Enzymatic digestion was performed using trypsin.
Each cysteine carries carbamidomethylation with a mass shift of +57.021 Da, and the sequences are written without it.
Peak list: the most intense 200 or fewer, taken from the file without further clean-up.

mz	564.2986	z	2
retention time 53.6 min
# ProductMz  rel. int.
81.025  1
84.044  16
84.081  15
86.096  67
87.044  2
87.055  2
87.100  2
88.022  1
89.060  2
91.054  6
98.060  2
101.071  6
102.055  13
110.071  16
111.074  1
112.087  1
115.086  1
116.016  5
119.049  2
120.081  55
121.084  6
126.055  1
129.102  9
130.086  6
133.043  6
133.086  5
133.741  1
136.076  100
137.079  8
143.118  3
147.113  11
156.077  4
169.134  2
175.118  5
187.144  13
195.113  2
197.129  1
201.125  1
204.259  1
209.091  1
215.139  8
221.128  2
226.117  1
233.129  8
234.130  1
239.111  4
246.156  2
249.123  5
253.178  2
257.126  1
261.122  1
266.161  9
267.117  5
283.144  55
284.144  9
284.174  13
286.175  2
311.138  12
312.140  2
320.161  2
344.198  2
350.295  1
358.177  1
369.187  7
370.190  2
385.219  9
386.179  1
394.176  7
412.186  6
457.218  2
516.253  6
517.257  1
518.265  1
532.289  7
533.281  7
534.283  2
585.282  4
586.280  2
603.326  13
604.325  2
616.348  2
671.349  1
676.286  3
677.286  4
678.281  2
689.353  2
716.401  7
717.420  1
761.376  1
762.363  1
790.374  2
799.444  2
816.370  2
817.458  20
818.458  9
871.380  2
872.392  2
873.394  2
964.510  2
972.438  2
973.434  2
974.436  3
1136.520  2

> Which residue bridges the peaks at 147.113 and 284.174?
Subtraction gives 137.061, which matches the residue mass of histidine (H) (137.059).

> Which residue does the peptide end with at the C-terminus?
Lysine, i.e. K.

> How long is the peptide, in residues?
9 residues in total.

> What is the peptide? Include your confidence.
YFTLAFTHK
Reliability: 99%

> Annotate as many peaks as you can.
147.113 y1; 284.174 y2; 385.219 y3; 532.289 y4; 603.326 y5; 716.401 y6; 817.458 y7; 964.510 y8; 311.138 b2; 412.186 b3; 129.102 y1-18; 130.086 y1-17; 266.161 y2-18; 799.444 y7-18; 394.176 b3-18; 283.144 a2; 187.144 internal-TL-28; 197.129 internal-TL-18; 215.139 internal-TL; 221.128 internal-FT-28; 249.123 internal-FT; 286.175 internal-TLA; 320.161 internal-AFT; 386.179 internal-FTH; 457.218 internal-AFTH; 84.081 K-17 immonium; 86.096 L/I immonium; 110.071 H immonium; 120.081 F immonium; 136.076 Y immonium; 87.100 L/I immonium isotope; 111.074 H immonium isotope; 121.084 F immonium isotope; 137.079 Y immonium isotope; 284.144 a2 isotope; 312.140 b2 isotope; 604.325 y5 isotope; 818.458 y7 isotope

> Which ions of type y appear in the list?
y1, y2, y3, y4, y5, y6, y7 and y8.

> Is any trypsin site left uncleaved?
No, none.

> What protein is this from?
Glutamyl-tRNA reductase (hemA, P56125, Helicobacter pylori), residues 10 to 18.

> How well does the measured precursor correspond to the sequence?
The deviation from the calculated m/z of 564.2978 is +1.3 ppm.